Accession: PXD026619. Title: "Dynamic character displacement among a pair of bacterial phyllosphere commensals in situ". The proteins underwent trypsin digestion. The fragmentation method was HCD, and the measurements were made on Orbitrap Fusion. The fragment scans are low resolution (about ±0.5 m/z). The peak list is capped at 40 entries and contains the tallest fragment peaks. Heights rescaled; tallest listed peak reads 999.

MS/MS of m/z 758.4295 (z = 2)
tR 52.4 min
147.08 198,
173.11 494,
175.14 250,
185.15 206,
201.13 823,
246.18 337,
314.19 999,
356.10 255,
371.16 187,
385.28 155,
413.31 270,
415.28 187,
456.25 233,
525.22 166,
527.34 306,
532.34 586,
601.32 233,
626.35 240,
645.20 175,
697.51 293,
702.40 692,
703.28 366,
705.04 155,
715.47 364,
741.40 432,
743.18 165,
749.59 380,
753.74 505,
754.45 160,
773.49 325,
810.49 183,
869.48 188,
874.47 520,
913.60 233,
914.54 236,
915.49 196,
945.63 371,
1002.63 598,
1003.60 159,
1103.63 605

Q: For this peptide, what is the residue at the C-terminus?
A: The residue is arginine (R).

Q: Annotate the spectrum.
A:
m/z 173.11: a2
m/z 175.14: y1
m/z 201.13: b2
m/z 246.18: y2
m/z 314.19: b3
m/z 385.28: a4
m/z 413.31: b4
m/z 532.34: y6
m/z 702.40: y8
m/z 703.28: y8 13C
m/z 749.59: precursor-H2O++
m/z 773.49: y9
m/z 874.47: y10
m/z 945.63: y11
m/z 1002.63: y12
m/z 1003.60: y12 13C
m/z 1103.63: y13

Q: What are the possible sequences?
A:
* TVLVTGATAGIGAGTAR, 0.99

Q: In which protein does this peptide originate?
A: SDR family NAD(P)-dependent oxidoreductase (N4G62_10425, A0ABU5LRS7, Sphingomonas sanguinis), residues 4 to 20 (other genes whose proteins hold it: 4).

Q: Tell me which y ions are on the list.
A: y1, y2, y6, y8, y9, y10, y11, y12 and y13.

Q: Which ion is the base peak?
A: It is b3 at m/z 314.19: the first 3 residues (TVL), charge 1+.

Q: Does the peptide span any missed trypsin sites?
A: No site was missed.